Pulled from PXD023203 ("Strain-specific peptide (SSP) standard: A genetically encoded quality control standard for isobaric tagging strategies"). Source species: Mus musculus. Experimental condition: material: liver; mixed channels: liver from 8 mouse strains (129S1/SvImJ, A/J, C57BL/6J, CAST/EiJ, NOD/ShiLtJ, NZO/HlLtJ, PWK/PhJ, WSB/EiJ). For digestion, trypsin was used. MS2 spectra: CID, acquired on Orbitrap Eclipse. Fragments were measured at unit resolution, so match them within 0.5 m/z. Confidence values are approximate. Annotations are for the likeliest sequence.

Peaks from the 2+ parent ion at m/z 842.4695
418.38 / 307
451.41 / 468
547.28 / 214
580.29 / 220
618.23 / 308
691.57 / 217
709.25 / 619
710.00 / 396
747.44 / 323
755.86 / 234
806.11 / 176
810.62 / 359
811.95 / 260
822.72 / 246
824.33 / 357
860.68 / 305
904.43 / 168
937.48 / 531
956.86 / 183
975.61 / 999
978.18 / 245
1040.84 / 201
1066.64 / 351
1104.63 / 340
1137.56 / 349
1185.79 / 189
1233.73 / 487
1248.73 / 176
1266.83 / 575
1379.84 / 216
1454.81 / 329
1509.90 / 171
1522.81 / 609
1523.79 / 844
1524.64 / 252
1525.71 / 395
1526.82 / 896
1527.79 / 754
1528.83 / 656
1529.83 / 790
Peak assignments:
451.41	y1+ +K[TMTpro]
580.29	y2+ +E
709.25	y3+ +E
824.33	y4+ +D
937.48	y5+ +L
1066.64	y6+ +E
1137.56	y7+ +A
1266.83	y8+ +E
418.38	b1+ +[TMTpro]-L
547.28	b2+ +E
618.23	b3+ +A
747.44	b4+ +E
860.68	b5+ +L
975.61	b6+ +D
1104.63	b7+ +E
1233.73	b8+ +E
691.57	y3-H2O+
1248.73	y8-H2O+
Match: [TMTpro]-LEAELDEEK[TMTpro]
Assignment confidence: 0.99
PTMs: a TMTpro tag on the N-terminus and a TMTpro tag on K9; Precursor mass error: +1.2 ppm; Cleavages seen: 8 of 8; From protein: Cingulin (Cgn, P59242); Protein's organism: Mus musculus; Observed mass: 1682.924 Da